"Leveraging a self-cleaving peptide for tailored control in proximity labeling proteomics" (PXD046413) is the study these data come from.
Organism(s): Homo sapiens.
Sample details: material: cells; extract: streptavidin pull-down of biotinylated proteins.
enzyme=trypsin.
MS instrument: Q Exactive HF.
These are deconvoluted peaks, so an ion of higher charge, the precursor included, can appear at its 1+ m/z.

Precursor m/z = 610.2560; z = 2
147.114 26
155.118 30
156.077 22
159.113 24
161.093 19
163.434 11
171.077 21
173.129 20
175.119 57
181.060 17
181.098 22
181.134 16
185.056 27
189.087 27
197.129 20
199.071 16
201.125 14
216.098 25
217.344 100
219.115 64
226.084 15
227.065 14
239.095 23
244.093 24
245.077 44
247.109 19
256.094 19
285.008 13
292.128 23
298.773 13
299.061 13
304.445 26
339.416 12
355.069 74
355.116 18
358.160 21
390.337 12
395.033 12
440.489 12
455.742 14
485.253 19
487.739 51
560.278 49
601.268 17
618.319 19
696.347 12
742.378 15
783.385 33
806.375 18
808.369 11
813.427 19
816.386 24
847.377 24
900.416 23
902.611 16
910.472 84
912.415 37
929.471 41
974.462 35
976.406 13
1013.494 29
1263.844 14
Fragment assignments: [(175.12, "y1"), (912.42, "y7-CH4SO"), (216.10, "a2"), (244.09, "b2"), (847.38, "y6"), (485.25, "y3"), (226.08, "b2-H2O"), (227.07, "b2-NH3"), (696.35, "y5-CH4SO")]
Candidate peptides:
1. NEESQM[Oxidation]FYR (prob. 0.90)
Formula: C51H74N14O19S
Bonds covered: 4 of 8
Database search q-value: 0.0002
Species: Homo sapiens
Observed mass: 1218.497 Da
Order not shown by the fragments: N1-E2, S4-M6, F7-Y8